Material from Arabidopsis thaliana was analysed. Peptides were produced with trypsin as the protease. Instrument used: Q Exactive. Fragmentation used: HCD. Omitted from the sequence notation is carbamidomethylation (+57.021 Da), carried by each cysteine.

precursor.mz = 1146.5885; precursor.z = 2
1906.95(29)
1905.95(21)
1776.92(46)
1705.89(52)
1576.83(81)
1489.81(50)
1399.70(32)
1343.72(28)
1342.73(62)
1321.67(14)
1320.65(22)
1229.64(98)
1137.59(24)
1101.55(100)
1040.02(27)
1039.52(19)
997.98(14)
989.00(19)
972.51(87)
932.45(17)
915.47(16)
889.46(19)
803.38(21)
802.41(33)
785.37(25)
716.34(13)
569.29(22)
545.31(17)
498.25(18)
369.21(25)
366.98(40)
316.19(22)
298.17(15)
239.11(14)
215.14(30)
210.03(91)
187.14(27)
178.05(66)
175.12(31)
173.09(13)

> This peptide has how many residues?
20 residues in total.

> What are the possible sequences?
TLTAEAESFLKEGIQEQLER - 0.99

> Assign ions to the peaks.
ion	m/z
y_1	175.12
y_4	545.31
y_6	802.41
y_7	915.47
y_8	972.51
y_9	1101.55
y_10	1229.64
y_11	1342.73
y_12	1489.81
y_13	1576.83
y_14	1705.89
y_15	1776.92
y_16	1905.95
y_17++	989.00
y_18++	1039.52
b_2	215.14
b_3	316.19
b_7	716.34
b_8	803.38
b_12	1320.65
b_3-H2O	298.17
b_4-H2O	369.21
b_5-H2O	498.25
b_6-H2O	569.29
b_8-H2O	785.37
b_9-H2O	932.45
a_2	187.14
precursor-H2O++	1137.59
int. TA	173.09
y_18++ isotope	1040.02
y_16 isotope	1906.95